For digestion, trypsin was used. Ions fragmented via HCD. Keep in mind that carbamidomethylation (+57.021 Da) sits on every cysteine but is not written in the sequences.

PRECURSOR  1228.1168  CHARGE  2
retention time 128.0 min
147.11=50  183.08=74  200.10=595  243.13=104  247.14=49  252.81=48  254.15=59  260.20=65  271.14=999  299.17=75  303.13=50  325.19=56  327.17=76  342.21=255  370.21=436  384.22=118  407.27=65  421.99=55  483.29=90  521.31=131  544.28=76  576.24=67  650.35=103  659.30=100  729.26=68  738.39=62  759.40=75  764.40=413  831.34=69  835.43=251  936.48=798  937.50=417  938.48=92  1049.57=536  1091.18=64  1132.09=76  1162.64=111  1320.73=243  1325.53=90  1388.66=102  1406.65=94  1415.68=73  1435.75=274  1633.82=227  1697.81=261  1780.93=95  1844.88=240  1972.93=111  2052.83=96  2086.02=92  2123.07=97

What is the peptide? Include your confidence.
#1 AQAVIEFNM(ox)DGTIITANENFLK 99%

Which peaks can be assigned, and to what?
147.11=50 [y1]  183.08=74 [b2-NH3]  200.10=595 [b2]  243.13=104 [int. IE]  247.14=49 [unknown]  252.81=48 [unknown]  254.15=59 [unknown]  260.20=65 [y2]  271.14=999 [b3]  299.17=75 [int. QAV]  303.13=50 [unknown]  325.19=56 [unknown]  327.17=76 [unknown]  342.21=255 [a4]  370.21=436 [b4]  384.22=118 [unknown]  407.27=65 [y3]  421.99=55 [unknown]  483.29=90 [b5]  521.31=131 [y4]  544.28=76 [unknown]  576.24=67 [unknown]  650.35=103 [y5]  659.30=100 [unknown]  729.26=68 [unknown]  738.39=62 [unknown]  759.40=75 [b7]  764.40=413 [y6]  831.34=69 [unknown]  835.43=251 [y7]  936.48=798 [y8]  937.50=417 [unknown]  938.48=92 [unknown]  1049.57=536 [y9]  1091.18=64 [unknown]  1132.09=76 [unknown]  1162.64=111 [y10]  1320.73=243 [y12]  1325.53=90 [unknown]  1388.66=102 [b13-H2O]  1406.65=94 [b13]  1415.68=73 [unknown]  1435.75=274 [y13]  1633.82=227 [unknown]  1697.81=261 [unknown]  1780.93=95 [unknown]  1844.88=240 [unknown]  1972.93=111 [y17]  2052.83=96 [unknown]  2086.02=92 [y18]  2123.07=97 [unknown]

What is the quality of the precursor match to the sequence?
theoretical_mz=1228.1123; error=+3.7 ppm.

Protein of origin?
Methyl-accepting chemotaxis protein (mcpA, Q6MJE7, Bdellovibrio bacteriovorus), residues 298 to 319.

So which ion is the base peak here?
The m/z 271.14 peak is b3, meaning the first 3 residues (AQA), charge 1+.